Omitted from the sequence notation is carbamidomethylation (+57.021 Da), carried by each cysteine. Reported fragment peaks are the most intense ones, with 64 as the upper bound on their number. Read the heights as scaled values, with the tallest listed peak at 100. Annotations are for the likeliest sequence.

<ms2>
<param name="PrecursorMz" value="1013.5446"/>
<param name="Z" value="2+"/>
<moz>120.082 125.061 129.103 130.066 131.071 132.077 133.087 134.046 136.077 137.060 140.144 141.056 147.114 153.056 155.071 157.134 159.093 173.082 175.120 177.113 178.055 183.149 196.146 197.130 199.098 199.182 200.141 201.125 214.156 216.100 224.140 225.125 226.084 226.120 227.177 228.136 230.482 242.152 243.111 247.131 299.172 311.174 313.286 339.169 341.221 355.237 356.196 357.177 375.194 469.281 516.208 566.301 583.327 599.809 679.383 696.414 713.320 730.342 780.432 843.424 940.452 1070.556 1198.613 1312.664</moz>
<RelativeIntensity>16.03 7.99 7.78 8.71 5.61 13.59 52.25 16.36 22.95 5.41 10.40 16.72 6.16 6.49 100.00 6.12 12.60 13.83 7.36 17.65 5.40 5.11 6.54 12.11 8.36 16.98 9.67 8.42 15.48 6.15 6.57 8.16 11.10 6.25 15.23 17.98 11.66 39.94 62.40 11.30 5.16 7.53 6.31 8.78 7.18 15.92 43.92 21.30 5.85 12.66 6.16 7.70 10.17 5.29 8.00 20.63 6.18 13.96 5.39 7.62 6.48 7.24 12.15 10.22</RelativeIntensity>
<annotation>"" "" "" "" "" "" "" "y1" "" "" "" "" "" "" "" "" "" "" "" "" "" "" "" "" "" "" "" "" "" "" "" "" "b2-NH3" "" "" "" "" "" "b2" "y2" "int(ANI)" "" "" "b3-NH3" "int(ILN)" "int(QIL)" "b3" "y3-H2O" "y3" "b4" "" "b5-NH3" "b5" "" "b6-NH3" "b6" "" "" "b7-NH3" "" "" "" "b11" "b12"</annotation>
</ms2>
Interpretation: NQILNLTTDNANILLQID
Estimated probability: 99%
Mods: none | Calculated monoisotopic mass: 2025.0742 Da | Mass error: +0.2 ppm | Cleavages seen: 10 of 17 | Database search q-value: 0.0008 | From protein: Keratin, type I cytoskeletal 10 (KRT10, P13645) | Taxon: Homo sapiens | Neutral mass: 2025.075 Da | Cleavage: one end was not made by the enzyme | Order not shown by the fragments: N1-Q2, T7-A11

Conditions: Source species: Homo sapiens. Sample details: strain: Jurkat clone E6-1; material: cells; medium: RPMI-1640 with 10% FBS. Protease: trypsin. Acquisition instrument: Q Exactive. The software merged each recognised isotope cluster into one peak at charge 1.